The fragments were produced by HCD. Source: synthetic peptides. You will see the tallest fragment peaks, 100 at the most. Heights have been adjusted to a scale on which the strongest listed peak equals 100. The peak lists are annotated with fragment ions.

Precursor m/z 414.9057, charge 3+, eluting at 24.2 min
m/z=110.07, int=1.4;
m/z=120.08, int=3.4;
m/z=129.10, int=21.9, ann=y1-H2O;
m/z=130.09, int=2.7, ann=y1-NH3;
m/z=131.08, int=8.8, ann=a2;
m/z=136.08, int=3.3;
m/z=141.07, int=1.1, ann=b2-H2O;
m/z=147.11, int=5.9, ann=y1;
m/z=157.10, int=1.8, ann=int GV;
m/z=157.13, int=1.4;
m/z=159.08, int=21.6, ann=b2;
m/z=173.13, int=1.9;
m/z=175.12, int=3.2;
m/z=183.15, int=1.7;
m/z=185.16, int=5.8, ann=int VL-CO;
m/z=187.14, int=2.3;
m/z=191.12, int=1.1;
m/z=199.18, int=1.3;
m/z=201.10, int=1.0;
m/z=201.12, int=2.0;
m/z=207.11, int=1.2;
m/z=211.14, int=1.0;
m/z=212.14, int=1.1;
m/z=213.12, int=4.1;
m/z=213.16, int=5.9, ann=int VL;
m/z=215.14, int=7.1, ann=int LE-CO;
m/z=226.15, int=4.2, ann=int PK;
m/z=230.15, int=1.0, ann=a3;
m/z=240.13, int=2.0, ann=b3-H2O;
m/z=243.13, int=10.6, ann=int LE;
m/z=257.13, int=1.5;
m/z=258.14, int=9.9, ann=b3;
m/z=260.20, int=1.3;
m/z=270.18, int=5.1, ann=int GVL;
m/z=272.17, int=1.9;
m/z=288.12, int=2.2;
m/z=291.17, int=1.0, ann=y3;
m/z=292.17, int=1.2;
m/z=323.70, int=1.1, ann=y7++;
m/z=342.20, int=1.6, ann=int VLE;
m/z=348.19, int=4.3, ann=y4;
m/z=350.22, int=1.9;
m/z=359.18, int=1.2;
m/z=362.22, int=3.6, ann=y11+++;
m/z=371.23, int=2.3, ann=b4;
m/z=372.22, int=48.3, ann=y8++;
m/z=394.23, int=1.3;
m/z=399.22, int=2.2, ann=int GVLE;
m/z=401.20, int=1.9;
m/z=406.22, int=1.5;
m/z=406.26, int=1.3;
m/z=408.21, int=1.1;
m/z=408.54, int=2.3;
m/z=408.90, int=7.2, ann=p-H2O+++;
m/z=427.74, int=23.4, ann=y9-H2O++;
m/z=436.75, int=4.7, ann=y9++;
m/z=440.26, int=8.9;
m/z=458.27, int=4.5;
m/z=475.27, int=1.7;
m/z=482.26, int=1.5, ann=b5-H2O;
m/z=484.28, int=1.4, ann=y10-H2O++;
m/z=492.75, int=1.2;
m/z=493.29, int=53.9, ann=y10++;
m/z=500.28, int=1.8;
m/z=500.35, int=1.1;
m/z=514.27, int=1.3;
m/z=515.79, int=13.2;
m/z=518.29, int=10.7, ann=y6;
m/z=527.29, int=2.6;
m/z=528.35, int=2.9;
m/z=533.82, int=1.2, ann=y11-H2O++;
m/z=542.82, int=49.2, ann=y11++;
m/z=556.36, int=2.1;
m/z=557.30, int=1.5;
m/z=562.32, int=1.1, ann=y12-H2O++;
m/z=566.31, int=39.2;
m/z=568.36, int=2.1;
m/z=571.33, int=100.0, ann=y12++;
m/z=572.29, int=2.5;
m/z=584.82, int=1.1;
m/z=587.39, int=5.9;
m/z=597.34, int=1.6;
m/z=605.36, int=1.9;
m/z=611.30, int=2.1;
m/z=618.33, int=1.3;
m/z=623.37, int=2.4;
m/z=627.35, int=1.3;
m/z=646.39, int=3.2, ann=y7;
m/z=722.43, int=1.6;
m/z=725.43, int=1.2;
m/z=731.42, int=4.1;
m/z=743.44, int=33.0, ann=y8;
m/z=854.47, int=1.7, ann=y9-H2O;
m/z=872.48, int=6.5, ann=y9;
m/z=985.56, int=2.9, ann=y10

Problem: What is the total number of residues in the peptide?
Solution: Length: 13 residues.

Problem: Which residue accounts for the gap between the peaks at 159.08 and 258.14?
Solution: It works out to 99.06, which fits valine (V) (residue mass 99.07).

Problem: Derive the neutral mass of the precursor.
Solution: 1241.695 Da; that is (m/z − 1.00728) times 3.

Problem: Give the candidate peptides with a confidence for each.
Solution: TGVLEPKGIGGSK
Assignment confidence: secure, 99%